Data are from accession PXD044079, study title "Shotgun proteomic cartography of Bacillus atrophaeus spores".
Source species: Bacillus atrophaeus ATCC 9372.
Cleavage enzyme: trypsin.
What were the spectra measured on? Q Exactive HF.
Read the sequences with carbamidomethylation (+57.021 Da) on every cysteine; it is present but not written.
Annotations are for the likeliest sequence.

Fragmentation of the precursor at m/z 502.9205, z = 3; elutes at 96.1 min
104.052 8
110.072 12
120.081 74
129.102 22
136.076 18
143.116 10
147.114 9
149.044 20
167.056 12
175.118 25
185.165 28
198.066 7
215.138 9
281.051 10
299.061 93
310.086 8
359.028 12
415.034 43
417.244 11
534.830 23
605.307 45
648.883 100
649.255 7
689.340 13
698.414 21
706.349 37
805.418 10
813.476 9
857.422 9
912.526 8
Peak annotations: y1 at 175.118; y3 at 417.244; y5 at 605.307; y6 at 706.349; y7 at 805.418; immonium M at 104.052
Leading candidate: VDLSTGEVTGMIER, 90%
Molecular formula: C62H107N17O24S
Calculated monoisotopic mass: 1505.7396 Da
Precursor mass error: +0.1 ppm
Matched intensity: 19%
Observed mass: 1505.740 Da
Order taken from the database: V1-E7, G10-M11, I12-E13